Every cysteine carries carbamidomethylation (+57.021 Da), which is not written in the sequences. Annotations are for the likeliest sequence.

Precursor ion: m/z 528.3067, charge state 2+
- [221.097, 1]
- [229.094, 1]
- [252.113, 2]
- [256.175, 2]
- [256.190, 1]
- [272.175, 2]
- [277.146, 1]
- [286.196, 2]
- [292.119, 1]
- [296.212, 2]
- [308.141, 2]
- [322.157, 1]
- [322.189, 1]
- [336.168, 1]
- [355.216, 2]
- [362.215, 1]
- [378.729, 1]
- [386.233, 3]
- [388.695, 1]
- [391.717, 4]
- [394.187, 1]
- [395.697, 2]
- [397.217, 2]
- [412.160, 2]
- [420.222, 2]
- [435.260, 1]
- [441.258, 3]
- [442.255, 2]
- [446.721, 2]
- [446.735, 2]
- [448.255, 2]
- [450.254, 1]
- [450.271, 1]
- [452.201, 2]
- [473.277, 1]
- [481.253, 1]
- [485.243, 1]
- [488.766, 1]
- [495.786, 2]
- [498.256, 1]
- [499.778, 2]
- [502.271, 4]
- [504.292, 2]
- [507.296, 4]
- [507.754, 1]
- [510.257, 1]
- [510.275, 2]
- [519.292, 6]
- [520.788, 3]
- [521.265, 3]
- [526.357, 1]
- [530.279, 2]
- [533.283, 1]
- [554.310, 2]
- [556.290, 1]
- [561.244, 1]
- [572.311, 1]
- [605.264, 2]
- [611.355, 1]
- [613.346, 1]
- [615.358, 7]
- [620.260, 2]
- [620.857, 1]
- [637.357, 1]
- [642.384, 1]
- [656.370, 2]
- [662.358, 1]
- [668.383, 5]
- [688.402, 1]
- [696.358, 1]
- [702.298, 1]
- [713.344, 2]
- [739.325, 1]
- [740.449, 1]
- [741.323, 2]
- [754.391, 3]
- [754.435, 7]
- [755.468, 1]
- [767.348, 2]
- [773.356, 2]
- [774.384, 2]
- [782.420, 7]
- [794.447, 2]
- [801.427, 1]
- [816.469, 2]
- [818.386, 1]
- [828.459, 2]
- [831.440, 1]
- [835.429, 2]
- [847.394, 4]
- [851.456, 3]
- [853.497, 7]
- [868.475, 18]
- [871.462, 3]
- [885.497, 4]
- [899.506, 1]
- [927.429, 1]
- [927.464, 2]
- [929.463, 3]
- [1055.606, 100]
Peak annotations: 256.175 -> y2-H2O; 386.233 -> y6++; 391.717 -> b7++; 441.258 -> b4; 485.243 -> y4-NH3; 502.271 -> y4; 615.358 -> y5; 668.383 -> b6; 754.435 -> y6-NH3; 782.420 -> b7; 868.475 -> y7-NH3; 885.497 -> y7; 1055.606 -> prec
Best hit: AVNRINNVR
Reliability: almost certain
Modifications: none
Chemical formula: C43H78N18O13
Theoretical neutral mass: 1054.5996 Da
Protein's organism: Escherichia coli

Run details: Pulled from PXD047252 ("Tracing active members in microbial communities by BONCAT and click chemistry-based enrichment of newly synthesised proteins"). The study's record names Saccharomyces cerevisiae and Escherichia coli str. K-12 substr. W3110. Conditions of this sample: extract: newly synthesised protein eluate (amino acid-blocked streptavidin beads). Proteolytic enzyme: trypsin. Recorded on Bruker Daltonics timsTOF series.